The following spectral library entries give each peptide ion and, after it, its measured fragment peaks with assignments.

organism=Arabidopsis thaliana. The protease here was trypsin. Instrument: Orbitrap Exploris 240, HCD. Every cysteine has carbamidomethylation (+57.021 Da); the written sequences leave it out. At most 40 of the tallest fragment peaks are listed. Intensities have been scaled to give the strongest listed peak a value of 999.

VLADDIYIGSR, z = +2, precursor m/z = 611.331
110.072(75)
112.169(48)
120.081(244)
129.103(96)
130.087(44)
136.076(152) "imm. Y"
147.113(61)
157.134(57) "internal LA-CO"
159.093(44)
173.130(48)
175.120(132) "y1"
183.150(57)
185.130(58) "internal LA"
185.165(938) "a2"
197.129(45)
201.125(65)
213.088(56)
213.161(454) "b2"
215.141(63)
226.590(78)
237.125(82)
284.199(43) "b3"
302.100(55) "internal ADD"
319.174(102) "y3"
342.130(51)
356.073(45)
366.725(57)
415.177(63)
432.257(94) "y4"
516.289(68)
595.323(270) "y5"
708.408(199) "y6"
713.422(42)
732.450(60)
749.379(241)
823.438(190) "y7"
827.485(69)
938.460(336) "y8"
1009.497(999) "y9"
1122.586(104) "y10"
Match confidence: 99%

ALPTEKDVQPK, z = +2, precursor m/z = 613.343
110.072(156)
111.587(56)
128.229(57)
129.103(392) "y1-H2O"
130.086(67) "y1-NH3"
130.356(56)
147.113(148) "y1"
157.134(366) "a2"
171.114(113) "internal PT-CO"
173.130(154)
185.129(131) "b2"
186.124(187)
199.109(95) "internal PT"
226.118(74) "internal QP"
226.156(75) "y2-H2O"
226.590(301)
240.134(65) "internal EK-H2O"
244.166(495) "y2"
250.119(55)
258.146(68) "internal EK"
260.195(64)
372.225(196) "y3"
386.484(61)
456.248(71) "internal PTEK"
466.242(56)
471.294(85) "y4"
472.762(62) "y8++"
521.283(999) "y9++"
571.275(89) "internal PTEKD"
714.421(82) "y6"
726.396(73)
798.400(178)
813.421(76)
843.458(126) "y7"
854.465(95) "b8"
884.447(89)
897.498(67)
944.487(120)
1012.491(101)
1041.554(235) "y9"
Match confidence: 99%